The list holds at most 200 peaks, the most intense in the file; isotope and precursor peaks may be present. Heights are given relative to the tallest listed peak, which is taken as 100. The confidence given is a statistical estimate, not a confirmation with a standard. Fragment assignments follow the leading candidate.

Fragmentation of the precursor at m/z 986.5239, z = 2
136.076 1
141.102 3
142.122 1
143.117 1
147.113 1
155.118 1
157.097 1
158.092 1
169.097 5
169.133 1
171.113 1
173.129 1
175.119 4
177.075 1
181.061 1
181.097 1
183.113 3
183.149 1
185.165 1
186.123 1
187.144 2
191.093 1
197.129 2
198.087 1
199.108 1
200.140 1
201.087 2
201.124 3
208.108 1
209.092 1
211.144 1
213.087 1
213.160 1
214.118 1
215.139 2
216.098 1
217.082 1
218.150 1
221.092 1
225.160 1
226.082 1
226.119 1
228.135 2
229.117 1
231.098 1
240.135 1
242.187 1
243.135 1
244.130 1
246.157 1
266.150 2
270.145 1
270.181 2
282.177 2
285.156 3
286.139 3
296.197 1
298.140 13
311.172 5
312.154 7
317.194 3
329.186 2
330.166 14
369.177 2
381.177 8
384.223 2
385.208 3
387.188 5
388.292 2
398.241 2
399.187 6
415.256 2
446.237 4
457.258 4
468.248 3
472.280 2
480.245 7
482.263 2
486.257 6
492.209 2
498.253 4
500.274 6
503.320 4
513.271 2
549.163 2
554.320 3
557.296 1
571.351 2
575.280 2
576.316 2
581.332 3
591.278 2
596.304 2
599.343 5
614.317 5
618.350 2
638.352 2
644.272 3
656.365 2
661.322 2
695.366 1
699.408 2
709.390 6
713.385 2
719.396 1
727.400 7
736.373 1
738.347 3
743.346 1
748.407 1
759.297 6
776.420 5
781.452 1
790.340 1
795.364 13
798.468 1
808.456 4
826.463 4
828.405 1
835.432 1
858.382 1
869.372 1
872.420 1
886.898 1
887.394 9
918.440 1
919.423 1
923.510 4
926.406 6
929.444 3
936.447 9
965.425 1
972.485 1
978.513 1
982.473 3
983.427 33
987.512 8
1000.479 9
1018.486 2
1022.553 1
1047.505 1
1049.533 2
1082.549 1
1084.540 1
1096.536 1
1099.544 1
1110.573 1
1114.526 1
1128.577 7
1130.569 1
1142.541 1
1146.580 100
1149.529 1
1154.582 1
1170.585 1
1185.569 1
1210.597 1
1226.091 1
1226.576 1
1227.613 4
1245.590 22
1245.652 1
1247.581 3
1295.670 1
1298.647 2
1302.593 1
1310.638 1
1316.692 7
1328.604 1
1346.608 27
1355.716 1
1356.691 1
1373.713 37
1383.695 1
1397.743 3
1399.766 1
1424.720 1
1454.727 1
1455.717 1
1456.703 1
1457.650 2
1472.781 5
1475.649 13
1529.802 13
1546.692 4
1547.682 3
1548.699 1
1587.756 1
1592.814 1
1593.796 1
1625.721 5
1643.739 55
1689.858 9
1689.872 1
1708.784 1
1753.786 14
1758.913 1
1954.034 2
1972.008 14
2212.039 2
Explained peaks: y1+ +K 147.113, y3+ +KL 388.292, y4+ +D 503.320, y5+ +D 618.350, y6+ +T 719.396, y7+ +G 776.420, y8+ +C[Carbamidomethyl] 936.447, y9+ +I 1049.533, y10+ +P 1146.580, y11+ +V 1245.652, y12+ +A 1316.692, y13+ +G 1373.713, y14+ +V 1472.781, y15+ +G 1529.802, b2+ +LT 215.139, b3+ +D 330.166, b5+ +LG 500.274, b6+ +V 599.343, b7+ +G 656.365, b8+ +A 727.400, b9+ +V 826.463, y2-H2O+ 242.187, y8-H2O+ 918.440, y8-NH3+ 919.423, y10-H2O+ 1128.577, y13-NH3+ 1356.691, b2-H2O+ 197.129, b3-H2O+ 312.154, b5-H2O+ 482.263, b6-H2O+ 581.332, b7-H2O+ 638.352, b8-H2O+ 709.390, b9-H2O+ 808.456, a2+ 187.144, a5+ 472.280, a8+ 699.408, a9+ 798.468, internal-GVG 214.118, internal-VGA 228.135, internal-LGV 270.181, internal-GVGA 285.156, internal-DLG 286.139, internal-DLGV 385.208, internal-TDLG 387.188, internal-PIC[Carbamidomethyl]GTD 644.272
Sequence: LTDLGVGAVPIC[Carbamidomethyl]GTDDKLK, probability 0.99
Modified residues: carbamidomethylation on C12
Formula: C85H146N22O29S
Calculated monoisotopic mass: 1971.0347 Da
Intensity explained: 38%
Cleavages seen: 16 of 18
Species: Streptomyces rimosus
Measured neutral mass: 1971.033 Da

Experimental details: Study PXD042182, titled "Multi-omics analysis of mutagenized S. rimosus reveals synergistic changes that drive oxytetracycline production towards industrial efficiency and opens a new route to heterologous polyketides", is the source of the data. Species: Streptomyces rimosus subsp. rimosus. Sample details: material: cells. The protein sample was treated with trypsin for digestion. The mass spectrometer was Q Exactive HF. Fragments with a clear isotope pattern were recalculated as singly charged ions.